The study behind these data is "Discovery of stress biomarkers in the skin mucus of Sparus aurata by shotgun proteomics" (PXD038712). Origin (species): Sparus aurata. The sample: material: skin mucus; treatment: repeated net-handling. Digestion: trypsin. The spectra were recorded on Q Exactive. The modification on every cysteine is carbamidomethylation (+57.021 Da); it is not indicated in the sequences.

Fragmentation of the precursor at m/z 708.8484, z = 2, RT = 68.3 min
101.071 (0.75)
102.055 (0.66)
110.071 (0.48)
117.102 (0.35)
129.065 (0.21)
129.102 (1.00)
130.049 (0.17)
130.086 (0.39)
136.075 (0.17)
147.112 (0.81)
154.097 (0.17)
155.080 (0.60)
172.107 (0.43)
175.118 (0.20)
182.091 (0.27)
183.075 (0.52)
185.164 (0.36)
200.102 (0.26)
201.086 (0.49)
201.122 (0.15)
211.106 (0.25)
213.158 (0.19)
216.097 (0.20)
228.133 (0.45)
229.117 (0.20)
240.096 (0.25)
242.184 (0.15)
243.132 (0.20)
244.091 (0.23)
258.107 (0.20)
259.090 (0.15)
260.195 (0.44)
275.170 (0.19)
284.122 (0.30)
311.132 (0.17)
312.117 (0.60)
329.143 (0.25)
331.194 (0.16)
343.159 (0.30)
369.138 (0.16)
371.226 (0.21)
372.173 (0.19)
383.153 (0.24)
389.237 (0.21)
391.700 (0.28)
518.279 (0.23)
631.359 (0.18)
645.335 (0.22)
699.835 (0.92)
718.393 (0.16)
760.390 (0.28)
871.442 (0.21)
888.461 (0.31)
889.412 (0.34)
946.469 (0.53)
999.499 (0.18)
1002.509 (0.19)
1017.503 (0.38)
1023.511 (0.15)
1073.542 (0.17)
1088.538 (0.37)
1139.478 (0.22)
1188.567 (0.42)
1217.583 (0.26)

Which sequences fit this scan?
- QAEAEQELEELK [99%]

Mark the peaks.
129.102: y(1)-H2O
699.835: prec-H2O++
147.112: y(1)
101.071: a(1)
102.055: imm(E)
312.117: b(3)-NH3
183.075: b(2)-NH3
201.086: internal-AE
260.195: y(2)
172.107: a(2)
130.086: y(1)-NH3
1017.503: y(8)
1088.538: y(9)
888.461: y(7)
182.091: b(2)-H2O
1217.583: y(10)
200.102: b(2)
240.096: internal-EQ-H2O
329.143: b(3)
383.153: b(4)-NH3
518.279: y(4)
1139.478: b(10)-H2O
371.226: y(3)-H2O
389.237: y(3)
871.442: y(7)-NH3
258.107: internal-EQ
243.132: internal-EL
372.173: internal-ELE
631.359: y(5)
999.499: y(8)-H2O
311.132: b(3)-H2O
242.184: y(2)-H2O
259.090: internal-EE

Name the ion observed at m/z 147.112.
m/z 147.112 = y(1); the last residue (K), charge 1+.

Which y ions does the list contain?
y1, y2, y3, y4, y5, y7, y8, y9 and y10.

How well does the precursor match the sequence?
The deviation from the calculated m/z of 708.8463 is +3.0 ppm.

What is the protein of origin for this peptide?
Non-muscle caldesmon-like (lsp1a, A0A671U8L8), residues 290 to 301.